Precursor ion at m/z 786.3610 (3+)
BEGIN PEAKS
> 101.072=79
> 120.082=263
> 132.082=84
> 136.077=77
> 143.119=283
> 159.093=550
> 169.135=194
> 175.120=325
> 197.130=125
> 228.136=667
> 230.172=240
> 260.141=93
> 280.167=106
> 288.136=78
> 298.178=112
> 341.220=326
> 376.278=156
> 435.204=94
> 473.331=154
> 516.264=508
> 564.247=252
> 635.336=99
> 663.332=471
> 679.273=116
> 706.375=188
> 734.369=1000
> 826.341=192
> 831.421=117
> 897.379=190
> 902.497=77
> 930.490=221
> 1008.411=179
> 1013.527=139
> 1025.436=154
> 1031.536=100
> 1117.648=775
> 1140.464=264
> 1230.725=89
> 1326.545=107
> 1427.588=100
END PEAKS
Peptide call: [TMT6plex]-NGDFAPVTWDQAFDEMER - 0.99
PTMs: a TMT 6/10/11-plex tag on the N-terminus | Theoretical neutral mass: 2356.0633 Da | Mass error: -0.9 ppm | Share of listed intensity explained: 72% | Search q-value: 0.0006 | From protein: Periplasmic nitrate reductase (napA, P39185) | Location: 114-131 | Protein's organism: Cupriavidus necator | Neutral mass: 2356.061 Da | Order taken from the database: N1-D3, M16-E17
Fragment assignments: Imm-Q (101.072); Imm-F (120.082); Imm-W (159.093); int PV-CO (169.135); y1 (175.120); int PV (197.130); intact tag (230.172); int TW-CO (260.141); int PVT-H2O (280.167); int TW (288.136); int PVT (298.178); y3 (435.204); b3 (516.264); y4 (564.247); a4 (635.336); b4 (663.332); y5 (679.273); a5 (706.375); b5 (734.369); y6 (826.341); b6 (831.421); y7 (897.379); a7 (902.497); b7 (930.490); y8-NH3 (1008.411); b8-H2O (1013.527); y8 (1025.436); b8 (1031.536); y9 (1140.464); y10 (1326.545); y11 (1427.588)

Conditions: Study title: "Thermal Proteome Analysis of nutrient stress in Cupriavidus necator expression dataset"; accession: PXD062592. In terms of species, the sample is from Cupriavidus necator H16. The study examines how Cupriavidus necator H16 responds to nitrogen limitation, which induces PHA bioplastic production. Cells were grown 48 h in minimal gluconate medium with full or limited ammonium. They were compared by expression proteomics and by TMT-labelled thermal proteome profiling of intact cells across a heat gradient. Conditions of this sample: strain: H16; material: cells. Protein cleavage by trypsin. Note that the instrument was Q Exactive. Note that fragments of known charge are reported as if singly charged.